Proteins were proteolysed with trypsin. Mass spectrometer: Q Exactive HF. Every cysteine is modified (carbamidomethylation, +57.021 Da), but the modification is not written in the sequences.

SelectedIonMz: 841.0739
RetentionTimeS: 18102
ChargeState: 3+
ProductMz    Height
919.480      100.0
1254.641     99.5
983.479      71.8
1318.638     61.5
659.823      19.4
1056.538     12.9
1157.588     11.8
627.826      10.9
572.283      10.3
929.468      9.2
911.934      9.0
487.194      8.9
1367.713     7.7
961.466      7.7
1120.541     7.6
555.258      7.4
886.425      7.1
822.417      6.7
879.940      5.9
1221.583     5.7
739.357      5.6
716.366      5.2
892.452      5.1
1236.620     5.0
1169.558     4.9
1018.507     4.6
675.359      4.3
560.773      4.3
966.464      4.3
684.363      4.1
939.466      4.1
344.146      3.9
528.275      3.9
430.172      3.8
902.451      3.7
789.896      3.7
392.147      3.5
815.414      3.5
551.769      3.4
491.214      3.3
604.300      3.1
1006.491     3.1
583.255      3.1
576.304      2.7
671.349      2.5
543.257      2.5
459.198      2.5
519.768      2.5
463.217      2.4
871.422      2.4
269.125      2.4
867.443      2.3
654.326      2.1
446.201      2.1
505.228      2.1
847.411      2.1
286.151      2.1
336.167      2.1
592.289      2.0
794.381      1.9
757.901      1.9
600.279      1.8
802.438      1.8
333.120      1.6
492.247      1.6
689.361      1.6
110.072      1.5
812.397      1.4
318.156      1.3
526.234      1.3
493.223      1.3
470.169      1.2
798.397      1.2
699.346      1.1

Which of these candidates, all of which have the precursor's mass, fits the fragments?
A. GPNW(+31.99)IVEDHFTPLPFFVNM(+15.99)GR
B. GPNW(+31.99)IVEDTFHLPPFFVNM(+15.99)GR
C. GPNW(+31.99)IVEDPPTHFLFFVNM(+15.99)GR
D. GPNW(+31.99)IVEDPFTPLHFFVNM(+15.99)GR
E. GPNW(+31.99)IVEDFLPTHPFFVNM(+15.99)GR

GPNW(+31.99)IVEDFLPTHPFFVNM(+15.99)GR, candidate E.

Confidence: probable
Fragment ions:
  110.072 imm H
  269.125 b3+
  318.156 internal PTH-H2O
  336.167 internal PTH
  344.146 internal VED
  392.147 internal EDF
  430.172 internal PNW(+31.99)
  446.201 internal NW(+31.99)I
  459.198 a4+
  470.169 b4-NH3+
  487.194 b4+
  491.214 internal VEDF
  492.247 y8++
  493.223 y4+
  505.228 internal EDFL
  543.257 internal PNW(+31.99)I
  560.773 y9++
  572.283 a5+
  583.255 b5-NH3+
  592.289 y5+
  600.279 b5+
  627.826 y11-CH4SO++
  659.823 y11++
  671.349 a6+
  675.359 y6-CH4SO+
  684.363 y12-CH4SO++
  699.346 b6+
  716.366 y12++
  739.357 y6+
  757.901 y13-CH4SO++
  789.896 y13++
  815.414 y14-CH4SO++
  847.411 y14++
  879.940 y15-CH4SO++
  886.425 y7+
  911.934 y15++
  919.480 y8-CH4SO+
  929.468 y16-CH4SO++
  961.466 y16++
  983.479 y8+
  1006.491 b17-NH3++
  1056.538 y9-CH4SO+
  1120.541 y9+
  1157.588 y10-CH4SO+
  1221.583 y10+
  1254.641 y11-CH4SO+
  1318.638 y11+